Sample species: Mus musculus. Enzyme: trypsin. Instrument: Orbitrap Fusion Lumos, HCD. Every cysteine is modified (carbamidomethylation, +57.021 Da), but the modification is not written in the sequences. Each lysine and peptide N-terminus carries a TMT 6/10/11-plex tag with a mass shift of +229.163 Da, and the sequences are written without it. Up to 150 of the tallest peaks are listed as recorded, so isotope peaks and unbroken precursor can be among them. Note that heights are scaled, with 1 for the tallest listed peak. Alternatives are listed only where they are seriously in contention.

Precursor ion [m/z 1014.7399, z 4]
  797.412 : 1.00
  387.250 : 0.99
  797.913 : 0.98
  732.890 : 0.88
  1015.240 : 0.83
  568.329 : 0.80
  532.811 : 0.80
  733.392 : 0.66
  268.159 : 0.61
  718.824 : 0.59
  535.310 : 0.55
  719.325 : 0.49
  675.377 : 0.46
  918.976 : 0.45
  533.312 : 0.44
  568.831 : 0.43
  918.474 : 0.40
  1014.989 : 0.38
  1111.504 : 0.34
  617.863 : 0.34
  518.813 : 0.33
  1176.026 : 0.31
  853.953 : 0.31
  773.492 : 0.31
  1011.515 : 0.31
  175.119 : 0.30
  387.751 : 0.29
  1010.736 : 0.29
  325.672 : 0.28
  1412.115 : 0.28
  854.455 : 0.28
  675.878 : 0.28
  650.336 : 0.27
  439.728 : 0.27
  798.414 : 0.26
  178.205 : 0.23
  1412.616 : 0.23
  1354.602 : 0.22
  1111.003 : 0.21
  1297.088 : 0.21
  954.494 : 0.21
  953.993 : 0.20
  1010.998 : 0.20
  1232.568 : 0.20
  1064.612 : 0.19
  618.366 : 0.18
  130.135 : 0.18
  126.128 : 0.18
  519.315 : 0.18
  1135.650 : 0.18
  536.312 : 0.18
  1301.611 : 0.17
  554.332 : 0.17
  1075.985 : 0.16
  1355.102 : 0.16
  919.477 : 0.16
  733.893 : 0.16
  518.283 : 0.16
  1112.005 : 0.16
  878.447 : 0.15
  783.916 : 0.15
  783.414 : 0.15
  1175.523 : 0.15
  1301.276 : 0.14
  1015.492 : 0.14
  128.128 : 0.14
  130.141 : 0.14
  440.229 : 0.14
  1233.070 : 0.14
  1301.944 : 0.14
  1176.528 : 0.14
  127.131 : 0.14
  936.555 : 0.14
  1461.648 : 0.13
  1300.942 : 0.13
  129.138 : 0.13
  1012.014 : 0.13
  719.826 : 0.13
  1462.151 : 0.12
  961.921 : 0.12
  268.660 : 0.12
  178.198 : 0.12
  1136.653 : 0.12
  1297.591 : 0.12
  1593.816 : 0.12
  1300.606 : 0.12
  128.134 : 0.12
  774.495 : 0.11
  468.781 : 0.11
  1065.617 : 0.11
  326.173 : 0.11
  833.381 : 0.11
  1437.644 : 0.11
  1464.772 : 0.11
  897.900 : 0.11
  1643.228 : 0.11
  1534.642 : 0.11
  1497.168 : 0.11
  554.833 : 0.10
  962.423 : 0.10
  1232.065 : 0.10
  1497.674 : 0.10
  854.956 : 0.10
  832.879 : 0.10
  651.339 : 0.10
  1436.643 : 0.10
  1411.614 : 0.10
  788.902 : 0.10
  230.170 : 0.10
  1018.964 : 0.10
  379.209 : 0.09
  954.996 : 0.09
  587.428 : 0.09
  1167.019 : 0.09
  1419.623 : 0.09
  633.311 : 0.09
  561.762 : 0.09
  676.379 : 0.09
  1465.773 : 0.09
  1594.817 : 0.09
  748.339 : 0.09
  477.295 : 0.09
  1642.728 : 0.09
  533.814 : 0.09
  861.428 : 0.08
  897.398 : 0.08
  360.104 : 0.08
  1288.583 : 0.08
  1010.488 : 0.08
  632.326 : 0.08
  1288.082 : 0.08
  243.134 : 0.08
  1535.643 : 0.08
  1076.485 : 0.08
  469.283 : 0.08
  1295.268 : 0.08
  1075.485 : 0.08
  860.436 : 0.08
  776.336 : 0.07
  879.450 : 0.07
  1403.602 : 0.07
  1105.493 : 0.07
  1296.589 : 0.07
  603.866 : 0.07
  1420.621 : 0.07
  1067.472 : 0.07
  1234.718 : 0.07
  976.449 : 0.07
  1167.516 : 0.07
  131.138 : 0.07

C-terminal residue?
R = arginine.

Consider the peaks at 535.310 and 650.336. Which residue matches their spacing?
The step is 115.026; aspartate (D) has residue mass 115.027 and matches it.

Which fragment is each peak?
175.119 = y1, 535.310 = y4, 268.159 = y4 2+, 650.336 = y5, 325.672 = y5 2+, 878.447 = y7, 439.728 = y7 2+, 561.762 = y9 2+, 1436.643 = y12, 718.824 = y12 2+, 776.336 = y13 2+, 832.879 = y14 2+, 897.398 = y15 2+, 961.921 = y16 2+, 1075.485 = y18 2+, 1111.003 = y19 2+, 1175.523 = y20 2+, 1232.065 = y21 2+, 1296.589 = y22 2+, 1411.614 = y24 2+, 587.428 = b1, 773.492 = b3, 387.250 = b3 2+, 936.555 = b4, 468.781 = b4 2+, 1064.612 = b5, 532.811 = b5 2+, 1135.650 = b6, 568.329 = b6 2+, 1234.718 = b7, 617.863 = b7 2+, 675.377 = b8 2+, 1464.772 = b9, 732.890 = b9 2+, 1593.816 = b10, 797.412 = b10 2+, 853.953 = b11 2+, 918.474 = b12 2+, 953.993 = b13 2+, 518.283 = y4-NH3, 632.326 = y5-H2O, 633.311 = y5-NH3, 748.339 = y6-NH3, 860.436 = y7-H2O, 861.428 = y7-NH3, 976.449 = y8-NH3, 1105.493 = y9-NH3, 1419.623 = y12-NH3, 1534.642 = y13-NH3, 1167.019 = y20-NH3 2+, 1288.082 = y22-NH3 2+, 788.902 = b10-NH3 2+, 1010.488 = prec-NH3 4+, 243.134 = EI internal, 360.104 = DDE internal, 230.170 = tag ion, 126.128 = tag reporter, 127.131 = tag reporter, 128.128 = tag reporter, 128.134 = tag reporter, 129.138 = tag reporter, 130.135 = tag reporter, 130.141 = tag reporter, 131.138 = tag reporter, 268.660 = y4 2+ isotope, 326.173 = y5 2+ isotope, 387.751 = b3 2+ isotope, 440.229 = y7 2+ isotope, 469.283 = b4 2+ isotope, 533.312 = b5 2+ isotope, 533.814 = b5 2+ 2nd isotope, 536.312 = y4 isotope, 568.831 = b6 2+ isotope, 618.366 = b7 2+ isotope, 651.339 = y5 isotope, 675.878 = b8 2+ isotope, 676.379 = b8 2+ 2nd isotope, 719.325 = y12 2+ isotope, 719.826 = y12 2+ 2nd isotope, 733.392 = b9 2+ isotope, 733.893 = b9 2+ 2nd isotope, 774.495 = b3 isotope, 797.913 = b10 2+ isotope, 798.414 = b10 2+ 2nd isotope, 833.381 = y14 2+ isotope, 854.455 = b11 2+ isotope, 854.956 = b11 2+ 2nd isotope, 879.450 = y7 isotope, 897.900 = y15 2+ isotope, 918.976 = b12 2+ isotope, 919.477 = b12 2+ 2nd isotope, 954.494 = b13 2+ isotope, 954.996 = b13 2+ 2nd isotope, 962.423 = y16 2+ isotope, 1010.736 = prec-NH3 4+ isotope, 1065.617 = b5 isotope, 1075.985 = y18 2+ isotope, 1076.485 = y18 2+ 2nd isotope, 1111.504 = y19 2+ isotope, 1112.005 = y19 2+ 2nd isotope, 1136.653 = b6 isotope, 1167.516 = y20-NH3 2+ isotope, 1176.026 = y20 2+ isotope, 1176.528 = y20 2+ 2nd isotope, 1232.568 = y21 2+ isotope, 1233.070 = y21 2+ 2nd isotope, 1288.583 = y22-NH3 2+ isotope, 1297.088 = y22 2+ isotope, 1297.591 = y22 2+ 2nd isotope, 1412.115 = y24 2+ isotope, 1412.616 = y24 2+ 2nd isotope, 1420.621 = y12-NH3 isotope, 1437.644 = y12 isotope, 1465.773 = b9 isotope, 1535.643 = y13-NH3 isotope, 1594.817 = b10 isotope

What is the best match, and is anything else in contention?
1. KADYQAVDDEIEANIEEIDANEEDIDDGFRR - near certain

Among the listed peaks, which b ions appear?
b1, b3, b4, b5, b6, b7, b8, b9, b10, b11, b12 and b13.

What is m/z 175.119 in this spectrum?
For m/z 175.119, the assignment is y1: the last residue (R), charge 1+.